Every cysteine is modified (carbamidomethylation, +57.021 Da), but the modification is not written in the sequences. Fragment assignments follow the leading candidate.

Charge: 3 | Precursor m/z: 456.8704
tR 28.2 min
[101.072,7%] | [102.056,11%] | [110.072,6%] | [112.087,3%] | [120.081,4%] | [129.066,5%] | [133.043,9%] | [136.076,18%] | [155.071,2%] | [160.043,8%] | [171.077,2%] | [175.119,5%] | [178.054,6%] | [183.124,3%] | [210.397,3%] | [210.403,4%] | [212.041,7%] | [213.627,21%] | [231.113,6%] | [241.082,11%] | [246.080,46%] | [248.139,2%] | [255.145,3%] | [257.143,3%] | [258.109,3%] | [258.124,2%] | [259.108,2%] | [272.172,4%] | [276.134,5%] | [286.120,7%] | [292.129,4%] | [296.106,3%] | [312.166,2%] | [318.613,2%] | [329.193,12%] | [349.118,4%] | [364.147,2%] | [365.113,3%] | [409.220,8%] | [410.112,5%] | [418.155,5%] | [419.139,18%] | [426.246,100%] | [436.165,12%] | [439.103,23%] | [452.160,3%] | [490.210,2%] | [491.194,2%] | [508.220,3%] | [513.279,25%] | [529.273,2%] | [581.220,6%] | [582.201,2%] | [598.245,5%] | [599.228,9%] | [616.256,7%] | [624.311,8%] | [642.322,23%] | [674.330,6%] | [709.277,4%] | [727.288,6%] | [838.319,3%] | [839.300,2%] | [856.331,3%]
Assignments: {"y1": 175.119, "y2": 272.172, "y3": 329.193, "y4": 426.246, "y4²⁺": 213.627, "y5": 513.279, "y5²⁺": 257.143, "y6": 642.322, "b2": 276.134, "b3": 436.165, "b4": 599.228, "b5": 727.288, "b6": 856.331, "y2-NH3": 255.145, "y3-NH3": 312.166, "y4-NH3": 409.220, "y6-H2O": 624.311, "b2-H2O": 258.124, "b2-NH3": 259.108, "b3-H2O": 418.155, "b3-NH3": 419.139, "b4-H2O": 581.220, "b4-NH3": 582.201, "b5-H2O": 709.277, "b6-H2O": 838.319, "b6-NH3": 839.300, "a1": 101.072, "a2": 248.139, "int. QE": 258.109, "int. YQ": 292.129, "int. CYQ": 452.160, "E immonium": 102.056, "R-NH3 immonium": 112.087, "F immonium": 120.081, "C(cam) immonium": 133.043, "Y immonium": 136.076}
Best candidate: QFCYQESPGPR
How sure: firm
Other possibilities: none in contention
PTMs: only the fixed ones; Molecular formula: C59H85N17O19S; Calculated monoisotopic mass: 1367.5928 Da; From protein: Zinc finger and SCAN domain-containing protein 23 (ZSCAN23, Q3MJ62); Protein positions: 53-63; Residues the ladder does not order: Q1-F2

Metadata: Sampled organism(s): Homo sapiens. Conditions of this sample: strain: U2OS; material: cells; method: Q Exactive HF; fraction: F2. Cleavage enzyme: trypsin. MS/MS fragmentation: HCD.